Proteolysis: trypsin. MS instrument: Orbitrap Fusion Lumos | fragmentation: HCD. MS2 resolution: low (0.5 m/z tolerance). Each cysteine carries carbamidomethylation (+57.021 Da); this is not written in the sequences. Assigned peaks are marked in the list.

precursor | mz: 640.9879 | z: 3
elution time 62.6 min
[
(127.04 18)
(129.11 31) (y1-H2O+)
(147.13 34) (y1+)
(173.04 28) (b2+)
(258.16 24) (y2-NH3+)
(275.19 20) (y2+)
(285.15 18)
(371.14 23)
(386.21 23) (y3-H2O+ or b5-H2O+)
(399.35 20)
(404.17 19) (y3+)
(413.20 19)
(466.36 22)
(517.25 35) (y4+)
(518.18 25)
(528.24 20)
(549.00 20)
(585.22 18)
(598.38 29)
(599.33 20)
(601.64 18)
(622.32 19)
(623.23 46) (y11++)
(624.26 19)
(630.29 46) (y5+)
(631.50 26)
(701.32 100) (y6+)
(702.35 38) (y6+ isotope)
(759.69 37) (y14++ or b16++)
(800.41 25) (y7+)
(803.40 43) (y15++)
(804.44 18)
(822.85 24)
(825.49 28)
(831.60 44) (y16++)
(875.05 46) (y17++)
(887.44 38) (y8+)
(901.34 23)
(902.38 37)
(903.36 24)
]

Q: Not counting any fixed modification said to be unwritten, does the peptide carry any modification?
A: None to report.

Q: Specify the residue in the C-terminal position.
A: The residue is lysine (K).

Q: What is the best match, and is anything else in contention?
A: GDSGSGSKTEQSVALLEQK
ID confidence: 99%

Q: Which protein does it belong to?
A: Microtubule-actin cross-linking factor 1, isoforms 6/7 (Macf1, Q69ZZ9), residues 2323 to 2341.

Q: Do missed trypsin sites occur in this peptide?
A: 1, on the C-terminal side of K8.